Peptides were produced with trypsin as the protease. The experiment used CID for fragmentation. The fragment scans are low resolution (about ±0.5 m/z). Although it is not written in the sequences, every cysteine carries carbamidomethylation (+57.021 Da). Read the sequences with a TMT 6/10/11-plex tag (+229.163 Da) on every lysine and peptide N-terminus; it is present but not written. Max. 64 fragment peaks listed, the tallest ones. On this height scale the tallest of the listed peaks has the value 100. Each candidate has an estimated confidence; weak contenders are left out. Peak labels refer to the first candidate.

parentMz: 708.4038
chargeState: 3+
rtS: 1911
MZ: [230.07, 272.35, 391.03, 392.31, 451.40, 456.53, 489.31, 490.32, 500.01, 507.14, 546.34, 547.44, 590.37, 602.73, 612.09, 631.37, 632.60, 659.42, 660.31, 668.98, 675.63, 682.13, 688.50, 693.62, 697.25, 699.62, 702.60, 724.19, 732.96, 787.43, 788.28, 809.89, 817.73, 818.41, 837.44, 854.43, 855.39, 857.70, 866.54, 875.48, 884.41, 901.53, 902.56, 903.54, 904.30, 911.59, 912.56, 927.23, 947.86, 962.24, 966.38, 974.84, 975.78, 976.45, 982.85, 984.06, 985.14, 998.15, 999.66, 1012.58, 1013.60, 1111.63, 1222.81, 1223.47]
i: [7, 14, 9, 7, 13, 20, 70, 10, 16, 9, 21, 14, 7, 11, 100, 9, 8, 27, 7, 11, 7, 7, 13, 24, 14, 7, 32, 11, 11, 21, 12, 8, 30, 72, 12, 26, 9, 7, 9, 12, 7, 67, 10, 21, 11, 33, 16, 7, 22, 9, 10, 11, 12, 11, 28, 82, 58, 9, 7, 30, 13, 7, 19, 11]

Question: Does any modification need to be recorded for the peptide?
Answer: No modification to report.

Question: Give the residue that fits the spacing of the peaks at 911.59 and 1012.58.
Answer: Delta = 100.99; match: threonine (T) (residue mass 101.05).

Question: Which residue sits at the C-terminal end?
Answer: It is arginine (R).

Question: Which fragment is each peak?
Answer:
272.35	y2+
911.59	y6+
456.53	y6++
1012.58	y7+
1222.81	y9+
612.09	y9++
668.98	y10++
732.96	y11++
818.41	y13++
875.48	y14++
489.31	b3+
546.34	b4+
659.42	b5+
787.43	b6+
901.53	b7+
500.01	b8++
1111.63	b9+
866.54	y14-H2O++
884.41	b7-NH3+
631.37	a5+
702.60	precursor-H2O+++
490.32	b3+ iso1
660.31	b5+ iso1
788.28	b6+ iso1
902.56	b7+ iso1
912.56	y6+ iso1
1013.60	y7+ iso1

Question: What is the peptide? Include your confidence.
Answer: SGDGLQNPLTGPQKPR - 0.99

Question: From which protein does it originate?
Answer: SH2 domain-containing protein 4A (Sh2d4a, Q9D7V1, Mus musculus), residues 237 to 252.